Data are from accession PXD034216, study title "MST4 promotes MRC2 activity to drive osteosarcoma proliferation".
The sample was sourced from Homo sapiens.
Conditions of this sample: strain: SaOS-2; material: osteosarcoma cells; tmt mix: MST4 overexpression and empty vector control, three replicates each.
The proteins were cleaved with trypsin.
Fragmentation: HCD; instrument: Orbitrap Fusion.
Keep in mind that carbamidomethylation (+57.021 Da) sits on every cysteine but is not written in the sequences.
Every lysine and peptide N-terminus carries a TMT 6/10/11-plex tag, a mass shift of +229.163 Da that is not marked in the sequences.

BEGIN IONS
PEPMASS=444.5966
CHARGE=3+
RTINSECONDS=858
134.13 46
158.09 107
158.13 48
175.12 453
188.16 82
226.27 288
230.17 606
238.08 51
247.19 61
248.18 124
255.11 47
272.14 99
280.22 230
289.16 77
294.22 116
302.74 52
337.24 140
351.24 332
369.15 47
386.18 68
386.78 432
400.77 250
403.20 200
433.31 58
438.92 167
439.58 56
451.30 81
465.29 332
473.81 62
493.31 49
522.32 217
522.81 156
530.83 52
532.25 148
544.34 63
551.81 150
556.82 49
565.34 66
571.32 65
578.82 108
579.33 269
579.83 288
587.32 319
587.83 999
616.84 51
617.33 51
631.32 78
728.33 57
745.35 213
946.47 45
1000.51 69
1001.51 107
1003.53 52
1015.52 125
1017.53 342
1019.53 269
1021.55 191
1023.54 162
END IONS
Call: KNVENNR
Match confidence: 0.99
Mods: only the fixed ones
Theoretical neutral mass: 1330.7723 Da
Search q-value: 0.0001
From protein: Protein polybromo-1 (PBRM1, Q86U86)
Position in protein: 827-833
Protein's organism: Homo sapiens
Neutral mass: 1330.768 Da
Peak labels: y1-NH3+ at 158.09; y1+ at 175.12; whole tag at 230.17; y2-NH3+ at 272.14; y2+ at 289.16; b1++ at 294.22; b2++ at 351.24; y3-NH3+ at 386.18; b3++ at 400.77; y3+ at 403.20; precursor-NH3+++ at 438.92; b4++ at 465.29; b5++ at 522.32; y4+ at 532.25; y5+ at 631.32; y6-NH3+ at 728.33; y6+ at 745.35